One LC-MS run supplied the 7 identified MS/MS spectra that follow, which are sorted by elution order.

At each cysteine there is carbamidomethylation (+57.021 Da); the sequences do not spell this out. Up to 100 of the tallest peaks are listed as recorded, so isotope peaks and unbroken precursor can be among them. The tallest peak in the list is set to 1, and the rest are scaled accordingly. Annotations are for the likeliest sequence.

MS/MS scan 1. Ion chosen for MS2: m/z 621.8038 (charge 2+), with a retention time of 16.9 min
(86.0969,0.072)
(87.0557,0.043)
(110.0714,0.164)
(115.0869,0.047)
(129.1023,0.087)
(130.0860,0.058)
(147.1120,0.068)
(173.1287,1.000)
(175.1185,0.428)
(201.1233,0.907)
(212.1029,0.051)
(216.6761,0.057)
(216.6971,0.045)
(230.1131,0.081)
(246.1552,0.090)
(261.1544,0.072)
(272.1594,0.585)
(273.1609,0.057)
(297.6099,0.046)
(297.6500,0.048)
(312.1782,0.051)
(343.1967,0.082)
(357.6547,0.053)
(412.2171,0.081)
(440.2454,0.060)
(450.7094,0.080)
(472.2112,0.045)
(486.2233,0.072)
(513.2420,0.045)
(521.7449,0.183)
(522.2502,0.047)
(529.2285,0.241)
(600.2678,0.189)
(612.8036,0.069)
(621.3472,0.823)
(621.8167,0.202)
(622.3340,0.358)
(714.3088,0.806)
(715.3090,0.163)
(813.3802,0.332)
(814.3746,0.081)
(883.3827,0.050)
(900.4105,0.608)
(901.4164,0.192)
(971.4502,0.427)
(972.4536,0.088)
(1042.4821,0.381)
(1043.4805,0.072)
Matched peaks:
m/z 175.12: y1 +R
m/z 312.18: y2 +H
m/z 472.21: y3 +C
m/z 529.23: y4 +G
m/z 600.27: y5 +A
m/z 714.31: y6 +N
m/z 357.65: y6^2
m/z 813.38: y7 +V
m/z 900.41: y8 +S
m/z 450.71: y8^2
m/z 971.45: y9 +A
m/z 486.22: y9^2
m/z 1042.48: y10 +A
m/z 521.74: y10^2
m/z 201.12: b2 +SL
m/z 272.16: b3 +A
m/z 343.20: b4 +A
m/z 883.38: y8-NH3
m/z 412.22: b5-H2O
m/z 173.13: a2
m/z 612.80: precursor-H2O^2
m/z 212.10: internal AAS-H2O
m/z 230.11: internal AAS
m/z 86.10: imm. L/I
m/z 87.06: imm. N
m/z 110.07: imm. H
m/z 273.16: b3 iso1
m/z 522.25: y10^2 iso1
m/z 715.31: y6 iso1
m/z 901.42: y8 iso1
m/z 972.45: y9 iso1
m/z 1043.48: y10 iso1
Proposed sequence: SLAASVNAGCHR (prob. 0.99)
Calculated mass: 1241.5935 Da; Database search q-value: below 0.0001; Order taken from the database: S1-L2

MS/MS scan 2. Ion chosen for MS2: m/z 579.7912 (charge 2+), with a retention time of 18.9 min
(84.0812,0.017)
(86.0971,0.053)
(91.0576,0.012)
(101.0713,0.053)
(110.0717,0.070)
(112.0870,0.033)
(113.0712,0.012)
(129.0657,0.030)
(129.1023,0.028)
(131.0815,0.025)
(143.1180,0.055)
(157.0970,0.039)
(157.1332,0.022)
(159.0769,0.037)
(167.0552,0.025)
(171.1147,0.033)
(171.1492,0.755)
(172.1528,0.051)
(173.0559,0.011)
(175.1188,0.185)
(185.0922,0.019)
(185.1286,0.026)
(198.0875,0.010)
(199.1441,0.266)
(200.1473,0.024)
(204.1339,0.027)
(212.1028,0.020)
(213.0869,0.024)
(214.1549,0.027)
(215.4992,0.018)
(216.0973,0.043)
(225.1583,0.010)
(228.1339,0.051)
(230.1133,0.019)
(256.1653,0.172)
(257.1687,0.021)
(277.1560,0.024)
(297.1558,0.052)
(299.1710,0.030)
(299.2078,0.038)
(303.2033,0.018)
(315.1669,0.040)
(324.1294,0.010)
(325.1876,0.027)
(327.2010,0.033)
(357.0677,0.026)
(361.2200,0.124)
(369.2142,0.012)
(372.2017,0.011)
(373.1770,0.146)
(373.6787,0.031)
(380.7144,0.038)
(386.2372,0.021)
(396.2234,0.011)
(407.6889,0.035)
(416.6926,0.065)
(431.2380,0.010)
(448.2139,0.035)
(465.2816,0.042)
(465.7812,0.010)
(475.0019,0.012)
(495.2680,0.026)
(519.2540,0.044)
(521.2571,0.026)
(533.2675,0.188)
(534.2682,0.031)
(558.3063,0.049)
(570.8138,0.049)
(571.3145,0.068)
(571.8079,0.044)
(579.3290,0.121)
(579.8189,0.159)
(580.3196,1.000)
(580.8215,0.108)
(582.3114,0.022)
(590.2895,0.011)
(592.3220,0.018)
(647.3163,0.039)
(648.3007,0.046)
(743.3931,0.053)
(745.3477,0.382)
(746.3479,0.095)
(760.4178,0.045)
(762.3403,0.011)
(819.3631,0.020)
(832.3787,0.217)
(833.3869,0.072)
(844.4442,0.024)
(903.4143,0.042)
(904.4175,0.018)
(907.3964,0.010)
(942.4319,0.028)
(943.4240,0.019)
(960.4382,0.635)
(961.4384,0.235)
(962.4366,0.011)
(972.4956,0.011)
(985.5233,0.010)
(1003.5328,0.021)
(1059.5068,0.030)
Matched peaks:
m/z 175.12: y1 +R
m/z 361.22: y3 +SV
m/z 533.27: y5 +GD
m/z 648.30: y6 +D
m/z 745.35: y7 +P
m/z 373.18: y7^2
m/z 832.38: y8 +S
m/z 416.69: y8^2
m/z 903.41: y9 +A
m/z 960.44: y10 +G
m/z 1059.51: y11 +V
m/z 199.14: b2 +VV
m/z 256.17: b3 +G
m/z 327.20: b4 +A
m/z 407.69: y8-H2O^2
m/z 942.43: y10-H2O
m/z 396.22: b5-H2O
m/z 171.15: a2
m/z 299.21: a4
m/z 101.07: internal GA-CO
m/z 129.07: internal GA
m/z 129.10: internal VG-CO
m/z 131.08: internal AS-CO
m/z 157.10: internal VG
m/z 159.08: internal AS
m/z 173.06: internal DG
m/z 185.09: internal SP
m/z 198.09: internal GAS-H2O
m/z 213.09: internal PD
m/z 216.10: internal GAS
m/z 228.13: internal VGA
m/z 315.17: internal VGAS
m/z 112.09: imm. R-NH3
m/z 172.15: a2 iso1
m/z 200.15: b2 iso1
m/z 257.17: b3 iso1
m/z 373.68: y7^2 iso1
m/z 534.27: y5 iso1
m/z 746.35: y7 iso1
m/z 833.39: y8 iso1
m/z 904.42: y9 iso1
m/z 961.44: y10 iso1
m/z 962.44: y10 iso2
Proposed sequence: VVGASPDGDSVR (prob. 0.99)
Calculated mass: 1157.5677 Da; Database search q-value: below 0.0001; Order taken from the database: G8-D9, S10-V11

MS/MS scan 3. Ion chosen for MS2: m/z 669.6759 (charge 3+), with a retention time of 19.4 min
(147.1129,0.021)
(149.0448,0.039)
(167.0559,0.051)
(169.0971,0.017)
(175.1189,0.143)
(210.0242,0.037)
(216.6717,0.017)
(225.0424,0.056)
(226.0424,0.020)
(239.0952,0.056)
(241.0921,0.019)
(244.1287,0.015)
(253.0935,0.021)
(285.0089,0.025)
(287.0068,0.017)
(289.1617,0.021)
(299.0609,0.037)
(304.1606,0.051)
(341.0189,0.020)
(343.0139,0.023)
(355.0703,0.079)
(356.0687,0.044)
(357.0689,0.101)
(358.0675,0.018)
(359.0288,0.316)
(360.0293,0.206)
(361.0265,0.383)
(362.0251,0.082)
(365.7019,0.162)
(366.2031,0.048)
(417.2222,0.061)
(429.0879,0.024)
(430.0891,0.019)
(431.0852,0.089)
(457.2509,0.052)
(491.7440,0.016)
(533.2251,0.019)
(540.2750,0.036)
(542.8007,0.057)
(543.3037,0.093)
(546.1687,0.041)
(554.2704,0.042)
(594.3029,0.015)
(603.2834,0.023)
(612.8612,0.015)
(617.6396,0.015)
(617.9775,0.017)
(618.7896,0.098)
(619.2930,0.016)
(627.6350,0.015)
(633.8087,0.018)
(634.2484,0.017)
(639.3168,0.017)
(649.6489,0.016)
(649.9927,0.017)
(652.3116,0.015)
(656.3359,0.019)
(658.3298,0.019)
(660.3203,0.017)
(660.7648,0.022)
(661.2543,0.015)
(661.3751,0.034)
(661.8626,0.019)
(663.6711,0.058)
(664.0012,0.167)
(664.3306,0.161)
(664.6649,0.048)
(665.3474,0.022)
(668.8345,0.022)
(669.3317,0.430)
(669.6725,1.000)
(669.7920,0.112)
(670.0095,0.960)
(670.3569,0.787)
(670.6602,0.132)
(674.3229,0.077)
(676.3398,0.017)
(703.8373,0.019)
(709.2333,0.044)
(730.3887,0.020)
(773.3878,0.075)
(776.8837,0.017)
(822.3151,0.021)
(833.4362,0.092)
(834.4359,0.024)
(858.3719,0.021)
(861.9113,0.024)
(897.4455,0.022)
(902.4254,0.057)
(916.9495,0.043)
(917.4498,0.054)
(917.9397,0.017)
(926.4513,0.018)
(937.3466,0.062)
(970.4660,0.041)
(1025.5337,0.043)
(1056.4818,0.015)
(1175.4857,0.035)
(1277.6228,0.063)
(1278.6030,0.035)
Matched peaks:
m/z 175.12: y1 +R
m/z 730.39: y7
m/z 365.70: y7^2
m/z 491.74: y9^2 +HD
m/z 676.34: y13^2
m/z 897.45: y17^2
m/z 656.34: b6
m/z 1025.53: b10
m/z 1277.62: b12 +HD
m/z 639.32: b12^2
m/z 916.95: b18^2
m/z 554.27: y11-NH3^2
m/z 663.67: precursor-H2O^3
m/z 664.00: precursor-NH3^3
m/z 669.67: precursor^3
m/z 366.20: y7^2 iso1
m/z 664.33: precursor-NH3^3 iso1
m/z 664.66: precursor-NH3^3 iso2
m/z 670.01: precursor^3 iso1
m/z 917.45: b18^2 iso1
Proposed sequence: GRELAEVQAAHDGAEAARR (prob. 0.90)
Calculated mass: 2006.0042 Da; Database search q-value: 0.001; Order taken from the database: G1-R2, E3-E6, V7-A10, H11-D12, G13-R18

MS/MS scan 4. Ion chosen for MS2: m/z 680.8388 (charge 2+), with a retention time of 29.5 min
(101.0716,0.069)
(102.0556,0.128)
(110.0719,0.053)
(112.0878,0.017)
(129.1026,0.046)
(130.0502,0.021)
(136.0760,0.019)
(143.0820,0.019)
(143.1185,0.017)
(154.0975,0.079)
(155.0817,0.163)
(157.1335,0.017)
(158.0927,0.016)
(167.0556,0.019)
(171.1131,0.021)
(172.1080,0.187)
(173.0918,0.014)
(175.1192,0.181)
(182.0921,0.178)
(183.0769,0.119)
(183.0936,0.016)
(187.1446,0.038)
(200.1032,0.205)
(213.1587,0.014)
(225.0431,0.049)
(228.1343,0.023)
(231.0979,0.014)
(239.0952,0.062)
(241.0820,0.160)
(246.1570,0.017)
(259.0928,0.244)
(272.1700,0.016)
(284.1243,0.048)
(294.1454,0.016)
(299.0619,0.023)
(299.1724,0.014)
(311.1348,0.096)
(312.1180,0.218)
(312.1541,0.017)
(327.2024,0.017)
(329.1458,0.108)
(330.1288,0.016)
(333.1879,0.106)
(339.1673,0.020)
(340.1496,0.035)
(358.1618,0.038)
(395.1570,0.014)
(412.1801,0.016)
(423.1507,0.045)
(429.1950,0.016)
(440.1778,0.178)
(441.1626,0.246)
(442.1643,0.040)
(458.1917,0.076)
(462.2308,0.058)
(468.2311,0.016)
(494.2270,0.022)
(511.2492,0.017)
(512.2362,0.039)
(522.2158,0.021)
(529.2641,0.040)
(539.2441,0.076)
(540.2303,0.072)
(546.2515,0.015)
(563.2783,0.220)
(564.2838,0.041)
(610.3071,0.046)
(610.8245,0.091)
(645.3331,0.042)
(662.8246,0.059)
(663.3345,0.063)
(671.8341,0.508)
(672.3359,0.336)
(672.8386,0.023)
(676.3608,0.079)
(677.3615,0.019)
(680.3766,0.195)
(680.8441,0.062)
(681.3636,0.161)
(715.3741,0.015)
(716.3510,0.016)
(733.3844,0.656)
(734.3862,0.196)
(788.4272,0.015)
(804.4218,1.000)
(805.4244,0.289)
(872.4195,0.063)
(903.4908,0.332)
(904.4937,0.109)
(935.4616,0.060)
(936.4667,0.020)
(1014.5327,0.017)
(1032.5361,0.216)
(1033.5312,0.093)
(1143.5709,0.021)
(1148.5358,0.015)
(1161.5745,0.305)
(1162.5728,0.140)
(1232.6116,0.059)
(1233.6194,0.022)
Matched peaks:
m/z 175.12: y1 +R
m/z 246.16: y2 +A
m/z 333.19: y3 +S
m/z 462.23: y4 +E
m/z 563.28: y5 +T
m/z 676.36: y6 +L
m/z 733.38: y7 +G
m/z 804.42: y8 +A
m/z 903.49: y9 +V
m/z 1032.54: y10 +E
m/z 1161.57: y11 +E
m/z 1232.61: y12 +A
m/z 200.10: b2 +QA
m/z 329.15: b3 +E
m/z 458.19: b4 +E
m/z 158.09: y1-NH3
m/z 546.25: y5-NH3
m/z 715.37: y7-H2O
m/z 716.35: y7-NH3
m/z 1143.57: y11-H2O
m/z 182.09: b2-H2O
m/z 183.08: b2-NH3
m/z 311.13: b3-H2O
m/z 312.12: b3-NH3
m/z 440.18: b4-H2O
m/z 441.16: b4-NH3
m/z 539.24: b5-H2O
m/z 540.23: b5-NH3
m/z 101.07: a1
m/z 172.11: a2
m/z 671.83: precursor-H2O^2
m/z 680.84: precursor^2
m/z 143.12: internal VA-CO
m/z 171.11: internal VA
m/z 228.13: internal VAG
m/z 231.10: internal TE
m/z 241.08: internal EE-H2O
m/z 259.09: internal EE
m/z 330.13: internal AEE
m/z 340.15: internal EEV-H2O
m/z 358.16: internal EEV
m/z 429.20: internal AEEV
m/z 102.06: imm. E
m/z 112.09: imm. R-NH3
m/z 183.09: b2-H2O iso1
m/z 442.16: b4-NH3 iso1
m/z 564.28: y5 iso1
m/z 672.34: precursor-H2O^2 iso1
m/z 672.84: precursor-H2O^2 iso2
m/z 677.36: y6 iso1
m/z 734.39: y7 iso1
m/z 805.42: y8 iso1
m/z 904.49: y9 iso1
m/z 1033.53: y10 iso1
m/z 1162.57: y11 iso1
m/z 1233.62: y12 iso1
Proposed sequence: QAEEVAGLTESAR (prob. 0.99)
Calculated mass: 1359.6630 Da; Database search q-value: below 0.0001; Order taken from the database: none

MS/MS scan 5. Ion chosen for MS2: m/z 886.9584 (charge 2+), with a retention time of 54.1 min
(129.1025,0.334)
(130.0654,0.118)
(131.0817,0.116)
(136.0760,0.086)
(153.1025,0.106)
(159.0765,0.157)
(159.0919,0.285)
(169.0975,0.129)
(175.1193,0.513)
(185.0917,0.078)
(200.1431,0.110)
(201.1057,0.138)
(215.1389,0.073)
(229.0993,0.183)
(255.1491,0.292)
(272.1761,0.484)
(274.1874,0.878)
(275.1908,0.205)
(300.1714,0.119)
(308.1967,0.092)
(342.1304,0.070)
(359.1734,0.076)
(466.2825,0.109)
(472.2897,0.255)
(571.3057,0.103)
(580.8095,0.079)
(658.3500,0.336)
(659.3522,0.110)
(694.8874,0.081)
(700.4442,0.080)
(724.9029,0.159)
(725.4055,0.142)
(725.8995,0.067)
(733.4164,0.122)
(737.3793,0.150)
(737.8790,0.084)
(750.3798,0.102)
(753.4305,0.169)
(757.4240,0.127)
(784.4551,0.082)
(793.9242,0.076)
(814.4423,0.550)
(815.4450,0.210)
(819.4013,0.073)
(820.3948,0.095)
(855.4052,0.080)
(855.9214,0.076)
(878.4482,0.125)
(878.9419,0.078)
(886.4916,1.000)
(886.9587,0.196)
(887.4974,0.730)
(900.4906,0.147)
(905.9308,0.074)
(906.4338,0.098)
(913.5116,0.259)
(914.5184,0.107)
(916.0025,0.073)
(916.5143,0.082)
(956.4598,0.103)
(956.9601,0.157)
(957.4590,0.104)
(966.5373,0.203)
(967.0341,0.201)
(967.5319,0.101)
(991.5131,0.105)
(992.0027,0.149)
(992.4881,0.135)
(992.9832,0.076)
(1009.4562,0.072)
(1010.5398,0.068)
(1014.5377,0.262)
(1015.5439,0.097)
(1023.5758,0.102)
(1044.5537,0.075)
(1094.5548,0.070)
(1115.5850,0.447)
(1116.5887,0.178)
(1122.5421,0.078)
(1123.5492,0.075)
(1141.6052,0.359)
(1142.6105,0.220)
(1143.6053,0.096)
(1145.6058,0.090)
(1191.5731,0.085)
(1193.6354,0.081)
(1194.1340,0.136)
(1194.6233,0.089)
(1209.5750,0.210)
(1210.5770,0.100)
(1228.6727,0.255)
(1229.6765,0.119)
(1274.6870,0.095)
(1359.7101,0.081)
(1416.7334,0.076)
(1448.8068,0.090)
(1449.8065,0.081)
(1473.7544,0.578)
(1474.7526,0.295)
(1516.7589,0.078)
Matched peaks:
m/z 175.12: y1 +R
m/z 466.28: y3 +YK
m/z 753.43: y6 +STV
m/z 900.49: y7 +F
m/z 1014.54: y8 +N
m/z 1115.59: y9 +T
m/z 1228.67: y10 +L
m/z 1359.71: y11 +M
m/z 1416.73: y12 +G
m/z 1473.75: y13 +G
m/z 737.38: y13^2
m/z 793.92: y14^2 +L
m/z 300.17: b2 +WL
m/z 272.18: a2
m/z 878.45: precursor-NH3^2
m/z 886.96: precursor^2
m/z 359.17: internal LGGM
m/z 136.08: imm. Y
m/z 159.09: imm. W
m/z 737.88: y13^2 iso1
m/z 878.94: precursor-NH3^2 iso1
m/z 1015.54: y8 iso1
m/z 1116.59: y9 iso1
m/z 1229.68: y10 iso1
m/z 1474.75: y13 iso1
Proposed sequence: WLGGMLTNFSTVYKR (prob. 0.99)
Calculated mass: 1771.9080 Da; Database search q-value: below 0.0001; Order taken from the database: S10-V12, Y13-K14

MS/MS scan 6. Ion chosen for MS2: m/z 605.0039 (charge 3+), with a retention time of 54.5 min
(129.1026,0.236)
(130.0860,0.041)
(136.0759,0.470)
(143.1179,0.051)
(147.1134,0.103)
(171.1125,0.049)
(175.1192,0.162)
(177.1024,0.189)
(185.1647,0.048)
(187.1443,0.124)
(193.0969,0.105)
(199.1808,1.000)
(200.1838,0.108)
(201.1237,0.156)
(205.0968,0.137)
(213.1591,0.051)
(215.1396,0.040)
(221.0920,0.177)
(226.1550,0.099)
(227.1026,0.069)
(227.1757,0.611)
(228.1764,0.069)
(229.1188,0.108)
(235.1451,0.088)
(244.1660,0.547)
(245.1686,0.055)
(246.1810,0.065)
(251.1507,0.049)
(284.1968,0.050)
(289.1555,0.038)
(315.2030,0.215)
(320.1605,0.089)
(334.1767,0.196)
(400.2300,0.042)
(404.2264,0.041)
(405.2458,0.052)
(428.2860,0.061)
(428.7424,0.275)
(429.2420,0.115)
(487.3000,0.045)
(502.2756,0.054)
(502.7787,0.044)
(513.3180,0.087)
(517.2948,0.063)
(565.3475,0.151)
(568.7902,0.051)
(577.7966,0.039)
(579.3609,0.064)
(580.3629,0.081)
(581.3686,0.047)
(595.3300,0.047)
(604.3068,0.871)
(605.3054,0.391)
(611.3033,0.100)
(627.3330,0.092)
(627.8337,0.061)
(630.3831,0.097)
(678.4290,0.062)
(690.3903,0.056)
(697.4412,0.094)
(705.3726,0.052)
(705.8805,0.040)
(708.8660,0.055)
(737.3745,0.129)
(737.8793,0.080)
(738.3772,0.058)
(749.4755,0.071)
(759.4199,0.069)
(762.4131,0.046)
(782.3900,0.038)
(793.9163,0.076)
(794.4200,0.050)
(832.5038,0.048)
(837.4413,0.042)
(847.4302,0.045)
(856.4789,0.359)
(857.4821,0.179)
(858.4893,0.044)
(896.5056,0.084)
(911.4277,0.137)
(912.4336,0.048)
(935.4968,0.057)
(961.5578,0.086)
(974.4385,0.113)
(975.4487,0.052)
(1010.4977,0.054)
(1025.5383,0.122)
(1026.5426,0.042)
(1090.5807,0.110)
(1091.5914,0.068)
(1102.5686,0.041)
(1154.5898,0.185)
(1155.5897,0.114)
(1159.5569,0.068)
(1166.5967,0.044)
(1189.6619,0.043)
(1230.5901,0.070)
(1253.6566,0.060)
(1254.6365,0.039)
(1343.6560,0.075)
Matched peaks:
m/z 147.11: y1 +K
m/z 244.17: y2 +P
m/z 315.20: y3 +A
m/z 428.29: y4 +L
m/z 565.35: y5 +H
m/z 678.43: y6 +L
m/z 749.48: y7 +A
m/z 896.51: y8 +M(ox)
m/z 1025.54: y9 +E
m/z 1154.59: y10 +E
m/z 577.80: y10^2
m/z 1253.66: y11 +V
m/z 627.33: y11^2
m/z 708.87: y12^2 +Y
m/z 737.37: y13^2 +G
m/z 793.92: y14^2 +I
m/z 227.18: b2 +IL
m/z 129.10: y1-H2O
m/z 130.09: y1-NH3
m/z 226.16: y2-H2O
m/z 832.50: y8-CH4SO
m/z 568.79: y10-H2O^2
m/z 1189.66: y11-CH4SO
m/z 595.33: y11-CH4SO^2
m/z 705.37: y13-CH4SO^2
m/z 199.18: a2
m/z 143.12: internal IG-CO
m/z 171.11: internal IG
m/z 193.10: internal GY-CO
m/z 201.12: internal VE-CO
m/z 221.09: internal GY
m/z 229.12: internal VE
m/z 251.15: internal LH
m/z 284.20: internal LIG
m/z 320.16: internal GYV
m/z 334.18: internal IGY
m/z 136.08: imm. Y
m/z 200.18: a2 iso1
m/z 228.18: b2 iso1
m/z 245.17: y2 iso1
m/z 627.83: y11^2 iso1
m/z 705.88: y13-CH4SO^2 iso1
m/z 737.88: y13^2 iso1
m/z 738.38: y13^2 iso2
m/z 794.42: y14^2 iso1
m/z 1026.54: y9 iso1
m/z 1155.59: y10 iso1
Proposed sequence: ILIGYVEEM(ox)ALHLAPK (prob. 0.99)
Calculated mass: 1811.9855 Da; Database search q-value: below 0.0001; Order taken from the database: none

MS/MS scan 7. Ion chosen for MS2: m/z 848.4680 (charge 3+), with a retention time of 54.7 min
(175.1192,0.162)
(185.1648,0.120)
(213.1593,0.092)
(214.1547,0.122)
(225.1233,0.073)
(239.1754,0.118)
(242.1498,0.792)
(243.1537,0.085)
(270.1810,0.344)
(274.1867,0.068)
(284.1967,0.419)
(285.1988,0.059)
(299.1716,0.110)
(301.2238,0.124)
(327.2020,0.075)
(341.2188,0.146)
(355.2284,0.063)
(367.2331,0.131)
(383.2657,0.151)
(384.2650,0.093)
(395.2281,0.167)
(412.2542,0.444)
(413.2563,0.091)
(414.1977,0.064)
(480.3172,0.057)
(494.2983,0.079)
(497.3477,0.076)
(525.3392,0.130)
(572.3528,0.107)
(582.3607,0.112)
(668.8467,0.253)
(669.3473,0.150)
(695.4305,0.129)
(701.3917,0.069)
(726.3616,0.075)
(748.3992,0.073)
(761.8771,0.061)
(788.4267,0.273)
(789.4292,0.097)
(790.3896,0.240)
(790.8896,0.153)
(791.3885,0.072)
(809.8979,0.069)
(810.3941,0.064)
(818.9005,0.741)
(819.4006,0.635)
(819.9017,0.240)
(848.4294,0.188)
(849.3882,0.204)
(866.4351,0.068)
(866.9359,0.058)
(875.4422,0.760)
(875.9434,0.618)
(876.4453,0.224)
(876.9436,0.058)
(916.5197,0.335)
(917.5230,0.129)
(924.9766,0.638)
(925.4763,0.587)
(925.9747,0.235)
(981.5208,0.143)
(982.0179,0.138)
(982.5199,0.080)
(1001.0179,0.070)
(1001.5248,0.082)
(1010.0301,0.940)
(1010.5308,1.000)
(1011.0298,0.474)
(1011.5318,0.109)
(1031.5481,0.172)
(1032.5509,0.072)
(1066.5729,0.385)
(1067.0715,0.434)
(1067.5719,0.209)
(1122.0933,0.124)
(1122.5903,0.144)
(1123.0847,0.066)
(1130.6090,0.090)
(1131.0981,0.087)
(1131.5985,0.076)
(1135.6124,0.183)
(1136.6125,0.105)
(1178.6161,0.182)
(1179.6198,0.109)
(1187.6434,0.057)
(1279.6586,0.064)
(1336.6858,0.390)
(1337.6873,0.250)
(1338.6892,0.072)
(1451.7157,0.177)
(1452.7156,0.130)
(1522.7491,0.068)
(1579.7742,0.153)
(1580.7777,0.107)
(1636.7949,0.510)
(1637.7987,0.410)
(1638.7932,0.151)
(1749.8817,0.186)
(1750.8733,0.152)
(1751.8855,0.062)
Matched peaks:
m/z 175.12: y1 +R
m/z 274.19: y2 +V
m/z 572.35: y5 +QAV
m/z 701.39: y6 +E
m/z 788.43: y7 +S
m/z 916.52: y8 +K
m/z 1031.55: y9 +D
m/z 1178.62: y10 +F
m/z 1279.66: y11 +T
m/z 1336.69: y12 +G
m/z 668.85: y12^2
m/z 1451.72: y13 +D
m/z 726.36: y13^2
m/z 1522.75: y14 +A
m/z 761.88: y14^2
m/z 1579.77: y15 +G
m/z 790.39: y15^2
m/z 1636.79: y16 +G
m/z 818.90: y16^2
m/z 1749.88: y17 +I
m/z 875.44: y17^2
m/z 924.98: y18^2 +V
m/z 981.52: y19^2 +I
m/z 1010.03: y20^2 +G
m/z 1066.57: y21^2 +I
m/z 1130.61: y22^2 +Q
m/z 284.20: b3 +AVI
m/z 412.25: b4 +Q
m/z 525.34: b5 +I
m/z 582.36: b6 +G
m/z 1135.61: b23^2
m/z 809.90: y16-H2O^2
m/z 866.44: y17-H2O^2
m/z 1001.02: y20-H2O^2
m/z 1122.09: y22-NH3^2
m/z 395.23: b4-NH3
m/z 497.35: a5
m/z 185.16: internal VI-CO
m/z 213.16: internal VI
m/z 214.15: internal IQ-CO
m/z 242.15: internal IQ
m/z 270.18: internal GIV
m/z 299.17: internal QIG
m/z 327.20: internal VIGG
m/z 341.22: internal VIQ
m/z 383.27: internal IGIV
m/z 243.15: internal IQ iso1
m/z 285.20: b3 iso1
m/z 413.26: b4 iso1
m/z 669.35: y12^2 iso1
m/z 789.43: y7 iso1
m/z 790.89: y15^2 iso1
m/z 791.39: y15^2 iso2
m/z 810.39: y16-H2O^2 iso1
m/z 819.40: y16^2 iso1
m/z 819.90: y16^2 iso2
m/z 866.94: y17-H2O^2 iso1
m/z 875.94: y17^2 iso1
m/z 876.45: y17^2 iso2
m/z 876.94: y17^2 iso3
m/z 917.52: y8 iso1
m/z 925.48: y18^2 iso1
m/z 925.97: y18^2 iso2
m/z 982.02: y19^2 iso1
m/z 982.52: y19^2 iso2
m/z 1001.52: y20-H2O^2 iso1
m/z 1010.53: y20^2 iso1
m/z 1011.03: y20^2 iso2
m/z 1011.53: y20^2 iso3
m/z 1032.55: y9 iso1
m/z 1067.07: y21^2 iso1
m/z 1067.57: y21^2 iso2
m/z 1122.59: y22-NH3^2 iso1
m/z 1123.08: y22-NH3^2 iso2
m/z 1179.62: y10 iso1
m/z 1337.69: y12 iso1
m/z 1338.69: y12 iso2
m/z 1452.72: y13 iso1
m/z 1580.78: y15 iso1
m/z 1637.80: y16 iso1
m/z 1638.79: y16 iso2
m/z 1750.87: y17 iso1
m/z 1751.89: y17 iso2
Proposed sequence: AVIQIGIVIGGADGTFDKSEQAVVR (prob. 0.99)
Calculated mass: 2542.3755 Da; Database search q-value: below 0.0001; Order taken from the database: A1-I3, Q21-V23

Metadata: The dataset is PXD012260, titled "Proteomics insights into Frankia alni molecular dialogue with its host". The specimen is from Frankia alni ACN14a. Recorded for this sample: strain: ACN14a. The proteins had been digested by trypsin. The mass spectrometer was Q Exactive.